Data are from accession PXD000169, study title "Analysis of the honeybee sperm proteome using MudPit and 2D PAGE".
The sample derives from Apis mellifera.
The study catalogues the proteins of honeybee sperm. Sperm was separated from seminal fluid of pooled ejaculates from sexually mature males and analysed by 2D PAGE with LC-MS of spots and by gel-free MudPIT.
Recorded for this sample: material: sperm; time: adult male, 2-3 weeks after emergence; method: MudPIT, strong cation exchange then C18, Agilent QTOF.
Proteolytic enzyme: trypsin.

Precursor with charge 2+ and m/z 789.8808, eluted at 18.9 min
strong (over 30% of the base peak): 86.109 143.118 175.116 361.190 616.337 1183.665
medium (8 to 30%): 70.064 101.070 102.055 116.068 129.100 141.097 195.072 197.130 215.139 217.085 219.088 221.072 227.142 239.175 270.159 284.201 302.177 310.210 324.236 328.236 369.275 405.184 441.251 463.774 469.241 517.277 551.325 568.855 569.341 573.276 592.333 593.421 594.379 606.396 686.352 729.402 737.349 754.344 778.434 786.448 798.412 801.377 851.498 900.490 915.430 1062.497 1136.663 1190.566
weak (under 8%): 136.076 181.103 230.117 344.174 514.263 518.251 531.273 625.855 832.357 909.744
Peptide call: ISSTQFNDLPDWR (high)
Mods: none; Chemical formula: C70H103N19O23; Theoretical neutral mass: 1577.7474 Da; Intensity explained: 25%; Backbone bonds with an ion: 8 of 12; Neutral mass: 1577.747 Da; Cleavage: one end was not made by the enzyme
Labelled peaks: 70.06 Imm-P | 101.07 Imm-Q | 175.12 y_1 | 344.17 y_2-NH3 | 361.19 y_2 | 517.28 b_5 | 573.28 y_4 | 686.35 y_5 | 801.38 y_6 | 915.43 y_7 | 1062.50 y_8 | 1190.57 y_9